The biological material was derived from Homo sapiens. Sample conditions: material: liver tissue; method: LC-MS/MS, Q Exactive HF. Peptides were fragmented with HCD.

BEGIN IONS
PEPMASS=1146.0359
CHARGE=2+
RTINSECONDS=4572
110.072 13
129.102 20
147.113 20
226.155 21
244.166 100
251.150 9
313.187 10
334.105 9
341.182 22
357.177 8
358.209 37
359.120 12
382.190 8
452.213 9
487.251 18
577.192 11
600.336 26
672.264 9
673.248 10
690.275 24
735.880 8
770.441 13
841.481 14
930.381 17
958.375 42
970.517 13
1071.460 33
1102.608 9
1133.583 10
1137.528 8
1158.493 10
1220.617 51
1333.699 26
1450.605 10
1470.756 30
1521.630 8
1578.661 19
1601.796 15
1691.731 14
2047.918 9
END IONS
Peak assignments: 147.113 [y1 +K]; 244.166 [y2 +P]; 358.209 [y3 +N]; 487.251 [y4 +E]; 600.336 [y5 +L]; 770.441 [y7 +GI]; 841.481 [y8 +A]; 970.517 [y9 +E]; 1133.583 [y10 +Y]; 1220.617 [y11 +S]; 1333.699 [y12 +I]; 1470.756 [y13 +H]; 735.880 [y13++]; 1601.796 [y14 +M]; 334.105 [b3 +SMD]; 577.192 [b5 +EN]; 690.275 [b6 +L]; 958.375 [b8 +MH]; 1071.460 [b9 +I]; 1158.493 [b10 +S]; 1450.605 [b12 +YE]; 1521.630 [b13 +A]; 1578.661 [b14 +G]; 1691.731 [b15 +I]; 2047.918 [b18 +LEN]; 129.102 [y1-H2O]; 226.155 [y2-H2O]; 341.182 [y3-NH3]; 672.264 [b6-H2O]; 673.248 [b6-NH3]; 930.381 [a8]; 1137.528 [parent-NH3++]; 251.150 [int(HI)]; 357.177 [int(ENL)]; 359.120 [int(DEN)]; 382.190 [int(LMH)]; 110.072 [immonium H]
Proposed peptide: SMDENLMHISYEAGILENPK (confidence 0.99)
Modified residues: none; Elemental formula: C98H155N25O34S2; Mass error: -1.6 ppm; Share of listed intensity explained: 96%; Cleavages seen: 16 of 19; Protein's organism: Homo sapiens; Measured neutral mass: 2290.057 Da; Order not fixed by the main ion series: S1-D3, E4-N5